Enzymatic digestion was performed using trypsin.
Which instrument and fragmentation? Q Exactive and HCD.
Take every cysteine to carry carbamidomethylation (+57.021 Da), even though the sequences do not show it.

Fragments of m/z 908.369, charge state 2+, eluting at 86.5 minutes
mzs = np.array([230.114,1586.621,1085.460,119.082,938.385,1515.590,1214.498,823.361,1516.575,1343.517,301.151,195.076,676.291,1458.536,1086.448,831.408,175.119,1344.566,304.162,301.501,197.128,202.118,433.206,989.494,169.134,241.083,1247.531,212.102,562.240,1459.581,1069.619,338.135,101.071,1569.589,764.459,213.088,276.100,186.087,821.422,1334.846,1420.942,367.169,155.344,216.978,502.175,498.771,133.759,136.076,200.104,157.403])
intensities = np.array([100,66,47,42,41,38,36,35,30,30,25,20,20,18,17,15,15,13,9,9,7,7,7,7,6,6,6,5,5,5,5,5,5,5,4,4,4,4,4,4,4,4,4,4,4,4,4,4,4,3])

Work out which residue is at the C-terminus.
That is arginine (R).

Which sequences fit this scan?
TQAGDEEFDFNEEER
How sure: 99%

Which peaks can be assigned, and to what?
101.071 -> Imm-Q, 175.119 -> y1, 200.104 -> QA internal, 202.118 -> a2, 212.102 -> b2-H2O, 213.088 -> b2-NH3, 230.114 -> b2, 301.151 -> b3, 304.162 -> y2, 433.206 -> y3, 502.175 -> NEEE internal, 676.291 -> y5, 823.361 -> y6, 938.385 -> y7, 1085.460 -> y8, 1214.498 -> y9, 1515.590 -> y12, 1569.589 -> y13-NH3, 1586.621 -> y13

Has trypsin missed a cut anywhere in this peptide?
No site was missed.

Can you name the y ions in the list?
y1, y2, y3, y5, y6, y7, y8, y9, y12 and y13.